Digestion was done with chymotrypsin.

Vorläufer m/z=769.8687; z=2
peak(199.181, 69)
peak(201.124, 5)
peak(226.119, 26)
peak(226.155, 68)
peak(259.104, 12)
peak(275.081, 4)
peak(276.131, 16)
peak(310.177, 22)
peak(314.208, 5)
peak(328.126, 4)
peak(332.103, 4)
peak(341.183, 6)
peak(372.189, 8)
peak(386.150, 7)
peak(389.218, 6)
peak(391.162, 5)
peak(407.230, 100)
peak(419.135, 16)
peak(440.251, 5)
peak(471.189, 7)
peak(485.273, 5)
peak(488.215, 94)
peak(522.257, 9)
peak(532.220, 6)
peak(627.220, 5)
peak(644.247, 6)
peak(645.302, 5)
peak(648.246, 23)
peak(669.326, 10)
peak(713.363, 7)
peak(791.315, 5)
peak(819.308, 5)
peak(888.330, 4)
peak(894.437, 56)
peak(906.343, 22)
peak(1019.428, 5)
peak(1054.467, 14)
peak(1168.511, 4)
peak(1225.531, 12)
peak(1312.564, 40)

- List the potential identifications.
  #1 ILSGNC[Carbamidomethyl]PQFDPKY	confident

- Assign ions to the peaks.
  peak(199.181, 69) a_2
peak(201.124, 5) int LS
peak(226.119, 26) int PQ
peak(226.155, 68) int PK
peak(259.104, 12) int SGN
peak(275.081, 4) int NC[Carbamidomethyl]
peak(276.131, 16) ?
peak(310.177, 22) y_2
peak(314.208, 5) b_3
peak(328.126, 4) ?
peak(332.103, 4) int GNC[Carbamidomethyl]
peak(341.183, 6) int DPK
peak(372.189, 8) int LSGN
peak(386.150, 7) int C[Carbamidomethyl]PQ
peak(389.218, 6) y_3-H2O
peak(391.162, 5) int QFD
peak(407.230, 100) y_3
peak(419.135, 16) int SGNC[Carbamidomethyl]
peak(440.251, 5) ?
peak(471.189, 7) ?
peak(485.273, 5) b_5
peak(488.215, 94) int PQFD
peak(522.257, 9) y_4
peak(532.220, 6) ?
peak(627.220, 5) ?
peak(644.247, 6) ?
peak(645.302, 5) b_6
peak(648.246, 23) ?
peak(669.326, 10) y_5
peak(713.363, 7) int PQFDPK
peak(791.315, 5) ?
peak(819.308, 5) ?
peak(888.330, 4) ?
peak(894.437, 56) y_7
peak(906.343, 22) ?
peak(1019.428, 5) ?
peak(1054.467, 14) y_8
peak(1168.511, 4) y_9
peak(1225.531, 12) y_10
peak(1312.564, 40) y_11

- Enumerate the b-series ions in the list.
  b3, b5 and b6.

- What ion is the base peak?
  Ion y_3 is the peak at m/z 407.230: the last 3 residues (PKY), charge 1+.